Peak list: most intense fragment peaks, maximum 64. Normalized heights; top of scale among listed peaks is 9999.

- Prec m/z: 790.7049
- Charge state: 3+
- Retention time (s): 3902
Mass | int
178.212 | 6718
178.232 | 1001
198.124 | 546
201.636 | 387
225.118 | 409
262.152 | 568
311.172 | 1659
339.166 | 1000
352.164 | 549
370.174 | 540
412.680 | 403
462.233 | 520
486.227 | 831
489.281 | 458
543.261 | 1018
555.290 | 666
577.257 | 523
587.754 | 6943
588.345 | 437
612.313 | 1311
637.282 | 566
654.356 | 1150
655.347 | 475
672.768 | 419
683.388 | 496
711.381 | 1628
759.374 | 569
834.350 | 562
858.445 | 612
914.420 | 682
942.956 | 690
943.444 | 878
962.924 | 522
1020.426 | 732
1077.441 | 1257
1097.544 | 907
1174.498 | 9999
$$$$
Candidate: [-17.0265]-QNIFGPSQK[+114.0429]VPGGEQEDAESR
ID confidence: near certain
PTMs: cyclisation to pyroglutamate on the N-terminus and a diglycine remnant of ubiquitin on K9
Elemental formula: C99H152N30O38
Theoretical neutral mass: 2369.0884 Da
Intensity explained: 63%
Bonds covered: 11 of 20
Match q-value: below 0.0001
Source protein: E3 ubiquitin-protein ligase RNF213 (RNF213, Q63HN8)
Taxon: Homo sapiens
Stretches of unproven order: Q1-I3, P6-K9, G13-E14, Q15-E16, A18-E19, S20-R21
Interpreted peaks:
1174.498  y11
587.754  y11++
311.172  a3
1077.441  y10
654.356  internal PSQK[+114.0429]V
543.261  b5
339.166  b3
1097.544  b9
486.227  b4
1020.426  y9
942.956  y17++
914.420  y16++
555.290  internal PSQK[+114.0429]
262.152  y2
637.282  y12++
834.350  y7
370.174  internal GPSQ
577.257  y5
462.233  y4

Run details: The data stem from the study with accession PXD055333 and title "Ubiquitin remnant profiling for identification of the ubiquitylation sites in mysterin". Sample species: Homo sapiens. The sample: strain: HEK293T; material: cells; genotype: mysterin wild type overexpression; extract: K-ε-GG ubiquitin remnant peptide enrichment. The peptides result from digestion with trypsin. Instrument: Orbitrap Fusion Lumos; fragmentation: HCD.